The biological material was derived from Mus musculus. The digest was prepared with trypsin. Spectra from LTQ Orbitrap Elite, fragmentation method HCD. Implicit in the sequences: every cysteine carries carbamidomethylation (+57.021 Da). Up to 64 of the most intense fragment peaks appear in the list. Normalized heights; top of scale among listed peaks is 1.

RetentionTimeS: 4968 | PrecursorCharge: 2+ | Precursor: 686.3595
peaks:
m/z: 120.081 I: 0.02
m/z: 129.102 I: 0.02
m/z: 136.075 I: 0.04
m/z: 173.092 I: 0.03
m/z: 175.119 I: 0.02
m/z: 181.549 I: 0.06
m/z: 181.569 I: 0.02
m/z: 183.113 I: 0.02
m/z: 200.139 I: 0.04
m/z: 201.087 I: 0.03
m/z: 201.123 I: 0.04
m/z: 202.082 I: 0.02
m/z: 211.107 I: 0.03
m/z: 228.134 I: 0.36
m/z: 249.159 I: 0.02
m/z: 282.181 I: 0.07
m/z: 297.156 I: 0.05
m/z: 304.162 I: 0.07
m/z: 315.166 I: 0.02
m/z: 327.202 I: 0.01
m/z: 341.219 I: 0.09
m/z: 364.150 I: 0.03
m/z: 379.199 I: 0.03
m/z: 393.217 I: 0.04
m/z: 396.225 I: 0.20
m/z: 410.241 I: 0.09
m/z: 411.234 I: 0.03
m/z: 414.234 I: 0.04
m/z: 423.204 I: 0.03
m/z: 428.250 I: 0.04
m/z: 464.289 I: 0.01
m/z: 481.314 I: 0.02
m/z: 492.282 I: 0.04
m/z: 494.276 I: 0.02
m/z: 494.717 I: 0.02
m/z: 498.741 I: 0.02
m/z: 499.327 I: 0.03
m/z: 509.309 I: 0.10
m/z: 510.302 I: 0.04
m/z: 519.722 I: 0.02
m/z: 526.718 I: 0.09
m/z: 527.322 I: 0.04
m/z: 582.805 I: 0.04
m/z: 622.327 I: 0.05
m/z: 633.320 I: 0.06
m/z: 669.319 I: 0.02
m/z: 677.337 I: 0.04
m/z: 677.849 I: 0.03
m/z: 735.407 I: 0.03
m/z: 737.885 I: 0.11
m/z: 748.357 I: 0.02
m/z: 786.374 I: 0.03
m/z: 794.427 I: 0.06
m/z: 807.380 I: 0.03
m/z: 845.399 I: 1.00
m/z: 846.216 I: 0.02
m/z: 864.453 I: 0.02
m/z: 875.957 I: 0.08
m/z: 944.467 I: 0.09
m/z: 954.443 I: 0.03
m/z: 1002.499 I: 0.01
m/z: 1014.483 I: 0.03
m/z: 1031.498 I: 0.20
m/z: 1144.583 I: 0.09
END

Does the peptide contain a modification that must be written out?
Negative.

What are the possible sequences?
1. INLSVPDTIDER 99%

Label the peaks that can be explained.
m/z 845.399: y7
m/z 228.134: b2
m/z 1031.498: y9
m/z 509.309: b5-H2O
m/z 341.219: b3
m/z 944.467: y8
m/z 410.241: b4-H2O
m/z 1144.583: y10
m/z 304.162: y2
m/z 633.320: y5
m/z 297.156: internal NLS-H2O
m/z 200.139: a2
m/z 428.250: b4
m/z 201.123: internal LS
m/z 527.322: b5
m/z 414.234: internal NLSV
m/z 677.849: precursor-NH3(2+)
m/z 423.204: y7(2+)
m/z 211.107: b2-NH3
m/z 1014.483: y9-NH3
m/z 499.327: a5
m/z 175.119: y1
m/z 315.166: internal NLS
m/z 183.113: internal LS-H2O

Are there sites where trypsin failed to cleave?
Missed cleavages: none.

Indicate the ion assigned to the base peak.
mz=845.399; ion=y7; description=the last 7 residues (PDTIDER), charge 1+